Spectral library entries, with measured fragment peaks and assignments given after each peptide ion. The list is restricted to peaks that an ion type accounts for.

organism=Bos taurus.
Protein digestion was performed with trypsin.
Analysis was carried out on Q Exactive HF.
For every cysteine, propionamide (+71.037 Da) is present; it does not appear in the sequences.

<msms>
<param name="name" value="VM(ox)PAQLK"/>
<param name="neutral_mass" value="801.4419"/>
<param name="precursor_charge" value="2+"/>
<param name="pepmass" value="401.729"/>
<Mz>70.066 72.081 84.045 84.081 86.097 101.071 101.108 129.102 130.086 147.113 183.112 247.111 260.197 278.675 297.156 320.195 352.192 369.728 371.229 388.255 410.239 459.294 556.345</Mz>
<height>13 92 22 33 53 19 5 49 10 41 9 31 6 8 53 10 9 14 7 7 21 9 100</height>
<label>"imm P" "imm V" "imm Q-17" "imm K-17" "imm L/I" "imm Q" "imm K" "y1-18" "y1-17" "y1" "b2-64" "b2" "y2" "y5^2" "int(PAQ)" "y6-64^2" "y6^2" "precursor-64^2" "y3-17" "y3" "int(PAQL)" "y4" "y5"</label>
</msms>
ID confidence: very strong

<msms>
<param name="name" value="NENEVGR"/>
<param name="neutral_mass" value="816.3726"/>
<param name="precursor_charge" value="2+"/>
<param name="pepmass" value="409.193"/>
<Mz>72.081 84.045 87.056 102.056 112.087 158.092 175.119 215.116 216.098 226.082 227.065 232.140 244.093 331.209 341.110 460.251 574.294 703.334</Mz>
<height>26 17 89 42 9 12 57 7 73 37 16 93 42 50 7 37 100 10</height>
<label>"imm V" "imm E-18" "a1" "imm E" "imm R-17" "y1-17" "y1" "y2-17" "a2" "b2-18" "b2-17" "y2" "b2" "y3" "b3-17" "y4" "y5" "y6"</label>
</msms>
ID confidence: very strong

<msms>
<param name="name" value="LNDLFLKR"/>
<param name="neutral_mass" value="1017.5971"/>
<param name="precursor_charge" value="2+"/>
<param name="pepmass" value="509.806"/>
<Mz>84.081 86.097 88.040 120.081 175.119 200.139 211.108 228.134 303.213 343.161 396.241 416.298 444.750 453.262 563.363 676.447 791.475 888.494 905.517</Mz>
<height>12 100 4 12 15 4 5 10 4 14 6 7 3 9 15 8 13 3 8</height>
<label>"imm K-17" "imm L/I" "imm D" "imm F" "y1" "a2" "b2-17" "b2" "y2" "b3" "y6^2" "y3" "y7-17^2" "y7^2" "y4" "y5" "y6" "y7-17" "y7"</label>
</msms>
ID confidence: very strong